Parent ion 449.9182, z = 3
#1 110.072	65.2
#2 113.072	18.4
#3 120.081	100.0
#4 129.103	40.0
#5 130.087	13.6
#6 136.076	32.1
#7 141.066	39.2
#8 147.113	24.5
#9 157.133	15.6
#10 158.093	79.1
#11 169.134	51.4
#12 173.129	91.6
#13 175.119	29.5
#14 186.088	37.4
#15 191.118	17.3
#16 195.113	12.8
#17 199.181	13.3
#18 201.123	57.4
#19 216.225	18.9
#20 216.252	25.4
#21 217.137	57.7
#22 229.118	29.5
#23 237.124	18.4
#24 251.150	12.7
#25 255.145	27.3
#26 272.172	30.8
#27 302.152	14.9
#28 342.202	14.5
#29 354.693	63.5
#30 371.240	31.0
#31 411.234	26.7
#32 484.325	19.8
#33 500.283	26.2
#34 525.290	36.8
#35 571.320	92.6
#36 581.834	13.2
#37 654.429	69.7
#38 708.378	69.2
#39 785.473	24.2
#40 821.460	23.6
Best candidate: NALDILHAEVPR (99%)
Modified residues: none
Calculated monoisotopic mass: 1346.7306 Da
Mass error: +1.6 ppm
Matched intensity: 52%
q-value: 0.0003
Taxon: Mus musculus
Order not shown by the fragments: N1-A2, D4-I5
Fragment assignments: 110.072 [Imm-H] | 158.093 [a2] | 175.119 [y1] | 186.088 [b2] | 201.123 [int(LD-CO)] | 229.118 [int(LD)] | 251.150 [int(LH)] | 255.145 [y2-NH3] | 272.172 [y2] | 342.202 [int(LDI)] | 354.693 [y6++] | 371.240 [y3] | 411.234 [y7++] | 500.283 [y4] | 525.290 [y9++] | 571.320 [y5] | 581.834 [y10++] | 708.378 [y6] | 821.460 [y7]

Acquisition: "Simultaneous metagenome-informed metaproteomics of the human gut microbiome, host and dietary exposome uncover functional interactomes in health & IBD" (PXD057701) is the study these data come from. Organisms in this study: Homo sapiens and Mus musculus. Proteolysis: trypsin. Fragmentation technique: HCD.